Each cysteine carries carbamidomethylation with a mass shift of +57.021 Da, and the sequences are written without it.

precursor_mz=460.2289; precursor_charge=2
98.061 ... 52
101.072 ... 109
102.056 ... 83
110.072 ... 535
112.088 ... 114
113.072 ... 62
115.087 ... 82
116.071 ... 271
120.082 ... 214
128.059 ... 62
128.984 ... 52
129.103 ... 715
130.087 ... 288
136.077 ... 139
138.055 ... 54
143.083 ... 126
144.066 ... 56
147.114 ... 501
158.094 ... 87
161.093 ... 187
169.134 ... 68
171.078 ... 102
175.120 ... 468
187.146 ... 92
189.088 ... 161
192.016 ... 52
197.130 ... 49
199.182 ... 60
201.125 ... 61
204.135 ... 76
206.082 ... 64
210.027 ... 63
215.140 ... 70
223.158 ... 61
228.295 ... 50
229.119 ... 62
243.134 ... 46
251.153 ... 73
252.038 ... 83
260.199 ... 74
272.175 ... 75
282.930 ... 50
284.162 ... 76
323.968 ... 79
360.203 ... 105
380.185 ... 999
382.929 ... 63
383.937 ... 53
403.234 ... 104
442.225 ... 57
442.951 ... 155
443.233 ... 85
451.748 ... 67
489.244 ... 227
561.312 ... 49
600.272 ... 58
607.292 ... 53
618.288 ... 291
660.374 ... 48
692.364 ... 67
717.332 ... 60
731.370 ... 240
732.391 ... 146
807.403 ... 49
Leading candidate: STLEEGQR
Probability correct: 0.99
Precursor error: +2.8 ppm
Matched intensity: 26%
Backbone bonds with an ion: 5 of 7
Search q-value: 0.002
Taxon: Bombyx mori
Measured neutral mass: 918.443 Da
Fragment assignments:
98.061 ... 52 (?)
101.072 ... 109 (imm Q)
102.056 ... 83 (imm E)
110.072 ... 535 (?)
112.088 ... 114 (imm R-NH3)
113.072 ... 62 (?)
115.087 ... 82 (?)
116.071 ... 271 (?)
120.082 ... 214 (?)
128.059 ... 62 (?)
128.984 ... 52 (?)
129.103 ... 715 (?)
130.087 ... 288 (?)
136.077 ... 139 (?)
138.055 ... 54 (?)
143.083 ... 126 (?)
144.066 ... 56 (?)
147.114 ... 501 (?)
158.094 ... 87 (y1-NH3)
161.093 ... 187 (a2)
169.134 ... 68 (?)
171.078 ... 102 (b2-H2O)
175.120 ... 468 (y1)
187.146 ... 92 (?)
189.088 ... 161 (b2)
192.016 ... 52 (?)
197.130 ... 49 (?)
199.182 ... 60 (?)
201.125 ... 61 (?)
204.135 ... 76 (?)
206.082 ... 64 (?)
210.027 ... 63 (?)
215.140 ... 70 (?)
223.158 ... 61 (?)
228.295 ... 50 (?)
229.119 ... 62 (?)
243.134 ... 46 (?)
251.153 ... 73 (?)
252.038 ... 83 (?)
260.199 ... 74 (?)
272.175 ... 75 (?)
282.930 ... 50 (?)
284.162 ... 76 (b3-H2O)
323.968 ... 79 (?)
360.203 ... 105 (y3)
380.185 ... 999 (?)
382.929 ... 63 (?)
383.937 ... 53 (?)
403.234 ... 104 (?)
442.225 ... 57 (?)
442.951 ... 155 (?)
443.233 ... 85 (?)
451.748 ... 67 (?)
489.244 ... 227 (y4)
561.312 ... 49 (?)
600.272 ... 58 (y5-H2O)
607.292 ... 53 (?)
618.288 ... 291 (y5)
660.374 ... 48 (?)
692.364 ... 67 (?)
717.332 ... 60 (?)
731.370 ... 240 (y6)
732.391 ... 146 (?)
807.403 ... 49 (?)

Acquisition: The biological material was derived from Bombyx mori. Sample conditions: material: whole animal; time: egg, freshly laid (white); stage: egg. The proteins were cleaved with trypsin. The mass spectrometer used was Orbitrap Exploris 480, with HCD as the fragmentation method.